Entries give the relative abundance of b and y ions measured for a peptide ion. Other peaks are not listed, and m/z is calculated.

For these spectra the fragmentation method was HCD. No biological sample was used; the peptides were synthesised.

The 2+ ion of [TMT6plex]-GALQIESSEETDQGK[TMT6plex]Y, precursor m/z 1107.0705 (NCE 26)
287.1917   10 (b1), 358.2288   32 (b2), 471.3128   47 (b3), 539.3391   12 (y2), 596.3605   29 (y3), 599.3714   63 (b4)
712.4555   42 (b5), 724.4191   100 (y4), 839.4460   12 (y5), 841.4981   46 (b6), 928.5301   13 (b7), 940.4937   16 (y6)
1015.5621   9 (b8), 1016.5336   50 (b15²⁺), 1069.5364   18 (y7), 1144.6047   12 (b9), 1198.5789   7 (y8), 1273.6473   9 (b10)
1285.6110   9 (y9), 1372.6429   16 (y10), 1489.7219   20 (b12), 1501.6855   10 (y11), 1614.7697   3 (y12)

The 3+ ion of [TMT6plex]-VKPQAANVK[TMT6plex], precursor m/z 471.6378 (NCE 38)
229.1704   4 (b2²⁺), 376.2757   100 (y1), 457.3336   98 (b2), 475.3441   39 (y2), 589.3871   51 (y3), 660.4242   46 (y4)
682.4449   7 (b4), 731.4613   46 (y5), 859.5199   5 (y6)

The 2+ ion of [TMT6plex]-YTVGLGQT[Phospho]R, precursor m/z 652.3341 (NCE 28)
175.1190   100 (y1), 393.2336   39 (b1), 494.2812   29 (b2), 541.2130   12 (y4), 593.3496   29 (b3), 650.3711   24 (b4)
711.3185   10 (y6), 763.4551   36 (b5), 810.3870   6 (y7), 820.4766   15 (b6), 911.4346   7 (y8), 948.5352   22 (b7)

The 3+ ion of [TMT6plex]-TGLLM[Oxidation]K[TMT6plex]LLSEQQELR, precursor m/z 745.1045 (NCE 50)
175.1190   100 (y1), 288.2030   80 (y2), 331.2179   37 (b1), 388.2393   86 (b2), 417.2456   6 (y3), 501.3234   95 (b3)
545.3042   9 (y4), 559.8540   5 (b6²⁺), 614.4075   49 (b4), 616.3961   4 (b7²⁺), 673.3628   27 (y5), 736.9354   2 (y10²⁺)
802.4053   10 (y6), 889.4374   19 (y7), 1002.5214   17 (y8), 1115.6055   15 (y9)

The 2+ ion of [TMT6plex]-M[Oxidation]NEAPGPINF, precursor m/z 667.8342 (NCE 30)
166.0863   4 (y1), 280.1292   21 (y2), 377.2056   2 (b1), 490.2660   7 (y4), 491.2485   3 (b2), 547.2875   2 (y5)
620.2911   21 (b3), 644.3402   30 (y6), 691.3282   100 (b4), 788.3810   2 (b5), 845.4025   34 (b6), 1055.5393   12 (b8)

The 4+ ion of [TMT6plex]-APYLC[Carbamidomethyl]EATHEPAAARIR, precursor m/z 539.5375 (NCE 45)
175.1190   25 (y1), 288.2030   5 (y2), 293.6928   1 (y5²⁺), 301.2073   100 (b1), 340.8614   4 (y9³⁺), 377.7378   30 (y7²⁺)
398.2601   25 (b2), 442.2591   7 (y8²⁺), 444.3041   1 (y3), 510.7885   8 (y9²⁺), 515.3412   2 (y4), 561.3234   100 (b3)
586.3784   4 (y5), 596.8309   5 (y11²⁺), 657.4155   4 (y6), 661.3522   4 (y12²⁺), 674.4075   29 (b4), 741.3676   4 (y13²⁺)
754.4683   40 (y7), 834.4381   6 (b5), 883.5108   8 (y8), 963.4807   4 (b6), 1020.5698   2 (y9), 1034.5178   2 (b7)

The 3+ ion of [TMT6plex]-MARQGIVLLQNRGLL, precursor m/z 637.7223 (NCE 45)
132.1019   24 (y1), 245.1860   8 (y2), 294.6781   39 (b3²⁺), 302.2074   8 (y3), 361.2107   40 (b1), 387.2181   28 (b5²⁺)
432.2478   37 (b2), 443.7602   47 (b6²⁺), 458.3085   9 (y4), 493.2943   98 (b7²⁺), 549.8364   100 (b8²⁺), 588.3489   26 (b3)
606.3784   44 (b9²⁺), 670.4077   31 (b10²⁺), 700.4100   67 (y6), 716.4075   7 (b4), 773.4290   10 (b5), 813.4941   74 (y7)
886.5130   19 (b6), 926.5782   44 (y8), 985.5814   18 (b7), 1025.6466   36 (y9), 1098.6655   12 (b8), 1138.7307   7 (y10)
1195.7521   17 (y11), 1323.8107   8 (y12)

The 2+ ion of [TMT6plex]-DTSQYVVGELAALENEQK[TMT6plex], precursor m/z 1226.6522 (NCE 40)
345.1971   35 (b1), 376.2757   35 (y1), 446.2448   20 (b2), 504.3343   32 (y2), 533.2769   28 (b3), 661.3354   85 (b4)
747.4199   29 (y4), 824.3987   100 (b5), 876.4624   18 (y5), 896.4882   7 (y14²⁺), 923.4672   68 (b6), 989.5465   15 (y6)
1022.5356   30 (b7), 1060.5836   17 (y7), 1079.5570   12 (b8), 1131.6207   16 (y8), 1208.5996   24 (b9), 1244.7048   10 (y9)
1321.6837   10 (b10), 1373.7474   4 (y10), 1392.7208   7 (b11), 1430.7688   18 (y11), 1463.7579   5 (b12), 1529.8373   8 (y12)
1576.8420   1 (b13), 1628.9056   3 (y13), 1791.9690   1 (y14)

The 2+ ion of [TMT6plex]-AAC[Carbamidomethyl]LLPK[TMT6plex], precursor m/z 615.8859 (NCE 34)
301.2073   26 (b1), 372.2444   18 (b2), 376.2757   9 (y1), 473.3285   100 (y2), 532.2751   19 (b3), 586.4125   16 (y3)
645.3591   29 (b4), 699.4966   5 (y4), 758.4432   34 (b5), 859.5273   5 (y5), 930.5644   6 (y6)

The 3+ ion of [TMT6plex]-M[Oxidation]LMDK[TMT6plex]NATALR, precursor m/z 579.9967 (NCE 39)
175.1190   60 (y1), 288.2030   3 (y2), 359.2401   4 (y3), 377.2056   3 (b1), 460.2878   5 (y4), 490.2897   4 (b2)
501.8165   45 (y7²⁺), 531.3250   4 (y5), 547.3112   3 (b5²⁺), 559.3300   100 (y8²⁺), 604.3326   5 (b6²⁺), 624.8502   11 (y9²⁺)
639.8511   5 (b7²⁺), 645.3679   6 (y6), 681.3923   22 (y10²⁺), 690.3750   4 (b8²⁺), 725.8936   4 (b9²⁺), 782.4356   2 (b10²⁺)

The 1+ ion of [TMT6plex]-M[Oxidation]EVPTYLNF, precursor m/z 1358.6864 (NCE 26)
377.2056   6 (b1), 393.2133   1 (y3), 506.2482   17 (b2), 605.3166   100 (b3), 702.3694   4 (b4), 754.3770   33 (y6)
803.4171   13 (b5), 853.4454   6 (y7), 966.4804   29 (b6), 1079.5645   38 (b7), 1193.6074   25 (b8)

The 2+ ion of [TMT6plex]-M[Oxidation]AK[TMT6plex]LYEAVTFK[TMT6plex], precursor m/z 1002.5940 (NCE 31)
376.2757   100 (y1), 377.2056   17 (b1), 448.2427   7 (b2), 523.3442   58 (y2), 605.8489   5 (b6²⁺), 624.3918   91 (y3)
641.3675   7 (b7²⁺), 690.9017   10 (b8²⁺), 723.4603   28 (y4), 778.9763   17 (y9²⁺), 794.4974   52 (y5), 805.5006   23 (b3)
814.4948   36 (y10²⁺), 918.5847   20 (b4), 923.5400   48 (y6), 1081.6479   15 (b5), 1086.6033   54 (y7), 1199.6874   39 (y8)
1210.6906   23 (b6), 1281.7277   17 (b7), 1380.7961   26 (b8), 1481.8438   15 (b9), 1556.9452   9 (y9), 1627.9823   15 (y10)
1628.9122   22 (b10)

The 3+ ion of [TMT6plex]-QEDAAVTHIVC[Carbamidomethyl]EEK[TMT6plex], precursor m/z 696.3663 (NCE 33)
358.2288   5 (b1), 376.2757   29 (y1), 397.6994   6 (y4²⁺), 447.2336   1 (y5²⁺), 487.2714   4 (b2), 505.3183   28 (y2)
541.2774   92 (b8²⁺), 572.3051   15 (y7²⁺), 597.8195   39 (b9²⁺), 602.2983   24 (b3), 622.8290   5 (y8²⁺), 634.3609   30 (y3)
647.3536   18 (b10²⁺), 672.3632   1 (y9²⁺), 673.3354   17 (b4), 727.3690   3 (b11²⁺), 743.4003   3 (y11²⁺), 744.3726   48 (b5)
791.8903   3 (b12²⁺), 794.3916   79 (y4), 843.4410   39 (b6), 856.4116   1 (b13²⁺), 893.4600   100 (y5), 944.4886   65 (b7)
1006.5441   27 (y6), 1081.5476   4 (b8), 1143.6029   3 (y7), 1244.6506   2 (y8)

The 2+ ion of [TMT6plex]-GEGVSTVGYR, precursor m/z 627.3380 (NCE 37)
175.1190   100 (y1), 287.1917   20 (b1), 338.1823   7 (y2), 395.2037   16 (y3), 416.2343   30 (b2), 473.2557   25 (b3)
494.2722   11 (y4), 572.3242   40 (b4), 595.3198   12 (y5), 659.3562   35 (b5), 682.3519   21 (y6), 760.4039   71 (b6)
781.4203   5 (y7), 838.4418   48 (y8), 859.4723   41 (b7), 916.4937   80 (b8), 967.4843   16 (y9)